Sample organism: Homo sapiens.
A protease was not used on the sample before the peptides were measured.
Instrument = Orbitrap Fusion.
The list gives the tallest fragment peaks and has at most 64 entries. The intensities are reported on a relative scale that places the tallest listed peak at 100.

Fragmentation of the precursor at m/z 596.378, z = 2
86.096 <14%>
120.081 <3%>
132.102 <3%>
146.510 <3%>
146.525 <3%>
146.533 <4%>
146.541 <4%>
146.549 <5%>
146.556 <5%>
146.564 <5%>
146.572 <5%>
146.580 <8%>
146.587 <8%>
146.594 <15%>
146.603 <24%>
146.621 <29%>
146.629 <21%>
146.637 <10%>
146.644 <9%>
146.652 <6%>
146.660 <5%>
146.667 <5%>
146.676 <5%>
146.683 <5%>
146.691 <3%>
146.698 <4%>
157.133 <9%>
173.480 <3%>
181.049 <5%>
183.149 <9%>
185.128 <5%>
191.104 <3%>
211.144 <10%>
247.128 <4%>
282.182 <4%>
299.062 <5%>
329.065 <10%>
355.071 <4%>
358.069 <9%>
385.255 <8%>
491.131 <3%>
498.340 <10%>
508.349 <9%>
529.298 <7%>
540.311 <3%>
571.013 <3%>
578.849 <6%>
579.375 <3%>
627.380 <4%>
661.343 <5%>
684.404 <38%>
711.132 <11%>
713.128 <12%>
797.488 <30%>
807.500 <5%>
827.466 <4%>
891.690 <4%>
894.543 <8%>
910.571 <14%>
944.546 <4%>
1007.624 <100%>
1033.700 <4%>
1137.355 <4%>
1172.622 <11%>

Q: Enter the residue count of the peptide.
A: Length: 11 residues.

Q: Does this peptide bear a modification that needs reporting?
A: No, none to report.

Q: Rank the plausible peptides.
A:
#1 ALPLLGELPRL (99%)

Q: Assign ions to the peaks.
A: 86.096 is L/I immonium, 132.102 is y1, 157.133 is a2, 183.149 is internal LP-CO, 185.128 is b2, 211.144 is internal LP, 282.182 is b3, 385.255 is y3, 498.340 is y4, 508.349 is b5, 627.380 is y5, 684.404 is y6, 797.488 is y7, 807.500 is b8, 910.571 is y8, 1007.624 is y9

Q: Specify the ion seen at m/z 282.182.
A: At m/z 282.182: b3, corresponding to the first 3 residues (ALP), charge 1+.